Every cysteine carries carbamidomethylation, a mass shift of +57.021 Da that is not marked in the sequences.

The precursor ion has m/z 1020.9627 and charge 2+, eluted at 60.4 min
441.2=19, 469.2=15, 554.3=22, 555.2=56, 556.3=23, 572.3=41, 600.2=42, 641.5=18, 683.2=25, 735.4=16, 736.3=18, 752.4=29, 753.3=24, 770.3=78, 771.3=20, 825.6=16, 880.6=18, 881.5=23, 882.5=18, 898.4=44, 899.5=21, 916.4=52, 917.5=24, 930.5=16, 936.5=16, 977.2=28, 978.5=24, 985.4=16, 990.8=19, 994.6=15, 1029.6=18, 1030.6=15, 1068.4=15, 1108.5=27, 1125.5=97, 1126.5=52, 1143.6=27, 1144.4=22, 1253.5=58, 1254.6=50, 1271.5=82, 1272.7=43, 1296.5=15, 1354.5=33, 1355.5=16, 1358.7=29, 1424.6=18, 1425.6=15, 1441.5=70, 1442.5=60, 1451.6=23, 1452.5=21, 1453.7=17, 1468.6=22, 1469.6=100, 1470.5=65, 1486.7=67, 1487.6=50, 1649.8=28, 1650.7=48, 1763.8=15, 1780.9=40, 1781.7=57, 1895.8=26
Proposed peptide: ELTDIS(fo)TQLNQSQYMNQ, probability 50%; else ELTDIST(fo)QLNQSQYMNQ, probability 20%; else (fo)-ELTDISTQLNQSQYMNQ, probability 10%
Positional isomers that this scan does not fully resolve.
From protein: RNA helicase (TCDM_04204, V5B1V6); Position in protein: 420-436; Organism: Trypanosoma cruzi
Peaks accounted for, assuming the first: 441.2 b4-H2O, 554.3 b5-H2O, 555.2 y4, 556.3 y4 iso1, 572.3 b5, 683.2 y5, 770.3 y6, 771.3 y6 iso1, 898.4 y7, 899.5 y7 iso1, 916.4 b8, 917.5 b8 iso1, 1029.6 b9, 1108.5 y9-NH3, 1125.5 y9, 1126.5 y9 iso1, 1143.6 b10, 1144.4 b10 iso1, 1253.5 y10, 1254.6 y10 iso1, 1271.5 b11, 1272.7 b11 iso1, 1354.5 y11, 1355.5 y11 iso1, 1358.7 b12, 1451.6 y12-H2O, 1452.5 y12-H2O iso1, 1469.6 y12, 1470.5 y12 iso1, 1486.7 b13, 1487.6 b13 iso1, 1649.8 b14, 1763.8 b15-NH3, 1780.9 b15, 1781.7 y15-NH3

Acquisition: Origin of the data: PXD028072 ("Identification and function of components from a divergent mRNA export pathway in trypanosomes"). This one is from Trypanosoma cruzi Dm28c. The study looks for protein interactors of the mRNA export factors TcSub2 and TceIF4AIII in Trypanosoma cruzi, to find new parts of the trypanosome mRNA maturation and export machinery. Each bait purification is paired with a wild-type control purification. Sample details: strain: Dm28c; treatment: pull-down bait TcSub2. Proteolysis was carried out with trypsin. Spectrometer: LTQ Orbitrap XL ETD. Fragment m/z values are accurate only to about 0.5.